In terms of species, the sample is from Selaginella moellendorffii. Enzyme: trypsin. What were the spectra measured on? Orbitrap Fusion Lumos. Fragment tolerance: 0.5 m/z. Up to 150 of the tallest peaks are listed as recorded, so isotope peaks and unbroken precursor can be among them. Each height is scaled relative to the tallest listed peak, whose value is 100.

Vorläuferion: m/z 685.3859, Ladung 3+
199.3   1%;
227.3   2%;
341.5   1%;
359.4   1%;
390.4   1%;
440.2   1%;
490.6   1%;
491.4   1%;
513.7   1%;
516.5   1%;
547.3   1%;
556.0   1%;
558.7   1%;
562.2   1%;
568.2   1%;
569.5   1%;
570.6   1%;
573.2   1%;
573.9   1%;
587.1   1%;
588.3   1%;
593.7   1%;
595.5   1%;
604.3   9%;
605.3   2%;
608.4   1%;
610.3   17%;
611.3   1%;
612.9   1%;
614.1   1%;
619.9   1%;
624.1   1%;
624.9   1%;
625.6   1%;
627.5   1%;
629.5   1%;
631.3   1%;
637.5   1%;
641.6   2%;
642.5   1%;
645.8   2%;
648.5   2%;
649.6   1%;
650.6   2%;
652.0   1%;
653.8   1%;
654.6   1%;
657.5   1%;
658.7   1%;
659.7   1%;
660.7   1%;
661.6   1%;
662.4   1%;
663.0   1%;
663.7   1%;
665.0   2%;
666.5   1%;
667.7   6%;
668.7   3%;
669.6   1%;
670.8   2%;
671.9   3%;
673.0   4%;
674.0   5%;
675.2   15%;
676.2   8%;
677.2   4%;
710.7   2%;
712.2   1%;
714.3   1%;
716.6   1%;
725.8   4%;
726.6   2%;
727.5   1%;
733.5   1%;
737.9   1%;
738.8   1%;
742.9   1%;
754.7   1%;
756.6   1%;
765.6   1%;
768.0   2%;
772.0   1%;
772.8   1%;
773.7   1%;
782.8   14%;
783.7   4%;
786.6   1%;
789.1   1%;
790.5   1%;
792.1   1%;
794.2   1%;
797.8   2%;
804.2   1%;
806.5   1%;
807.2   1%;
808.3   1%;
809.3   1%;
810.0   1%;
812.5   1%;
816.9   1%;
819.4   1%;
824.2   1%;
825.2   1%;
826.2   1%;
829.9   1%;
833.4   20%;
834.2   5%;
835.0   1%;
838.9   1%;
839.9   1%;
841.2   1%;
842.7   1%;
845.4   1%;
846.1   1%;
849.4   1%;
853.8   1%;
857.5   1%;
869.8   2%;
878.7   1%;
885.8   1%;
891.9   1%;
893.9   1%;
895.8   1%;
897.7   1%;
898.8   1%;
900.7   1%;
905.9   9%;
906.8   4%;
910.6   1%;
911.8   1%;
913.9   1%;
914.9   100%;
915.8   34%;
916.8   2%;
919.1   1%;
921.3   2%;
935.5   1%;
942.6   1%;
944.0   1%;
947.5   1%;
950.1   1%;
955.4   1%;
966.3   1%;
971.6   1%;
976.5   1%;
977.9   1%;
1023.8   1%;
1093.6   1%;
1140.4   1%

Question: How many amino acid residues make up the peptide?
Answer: 20 residues long.

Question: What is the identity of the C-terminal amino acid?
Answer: Lysine [K].

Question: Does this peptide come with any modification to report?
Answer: No reportable modification.

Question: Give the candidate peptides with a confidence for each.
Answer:
- LIYTNAGNALLALGSNAIHK - firm

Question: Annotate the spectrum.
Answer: 725.8 is y15(2+), 782.8 is y16(2+) +N, 833.4 is y17(2+) +T, 914.9 is y18(2+) +Y, 610.3 is y18(3+), 227.3 is b2 +LI, 604.3 is y12(2+) or y18-H2O(3+), 905.9 is y18-H2O(2+) or y18-NH3(2+)

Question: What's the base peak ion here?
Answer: The signal at m/z 914.9 corresponds to y18(2+), namely the last 18 residues (YTNAGNALLALGSNAIHK), charge 2+.

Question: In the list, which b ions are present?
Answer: b2.